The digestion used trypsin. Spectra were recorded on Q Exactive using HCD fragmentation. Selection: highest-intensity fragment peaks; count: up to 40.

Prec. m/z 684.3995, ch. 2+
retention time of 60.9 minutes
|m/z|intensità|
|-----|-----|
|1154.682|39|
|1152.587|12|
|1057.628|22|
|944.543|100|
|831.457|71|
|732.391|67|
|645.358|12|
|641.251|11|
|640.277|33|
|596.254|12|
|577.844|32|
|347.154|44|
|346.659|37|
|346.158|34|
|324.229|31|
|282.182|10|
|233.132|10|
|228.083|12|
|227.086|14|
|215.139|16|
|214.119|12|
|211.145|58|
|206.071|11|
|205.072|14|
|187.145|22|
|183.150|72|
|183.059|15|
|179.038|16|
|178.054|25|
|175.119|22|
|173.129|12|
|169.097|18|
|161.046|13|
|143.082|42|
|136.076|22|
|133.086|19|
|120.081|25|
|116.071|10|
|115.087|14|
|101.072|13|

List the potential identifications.
AAAPILVSEELVR (prob. 99%)

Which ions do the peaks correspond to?
175.119 -> y1, 645.358 -> y5, 732.391 -> y6, 831.457 -> y7, 944.543 -> y8, 1057.628 -> y9, 1154.682 -> y10, 577.844 -> y10(2+), 143.082 -> b2, 214.119 -> b3, 115.087 -> a2, 169.097 -> internal-AP, 183.150 -> internal-PI-28, 211.145 -> internal-PI, 282.182 -> internal-API, 324.229 -> internal-PIL

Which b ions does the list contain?
b2 and b3.

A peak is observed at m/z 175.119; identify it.
The ion y1 accounts for m/z 175.119: the last residue (R), charge 1+.

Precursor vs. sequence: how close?
+1.8 ppm, based on a calculated m/z of 684.3983.

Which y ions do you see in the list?
y1, y5, y6, y7, y8, y9 and y10.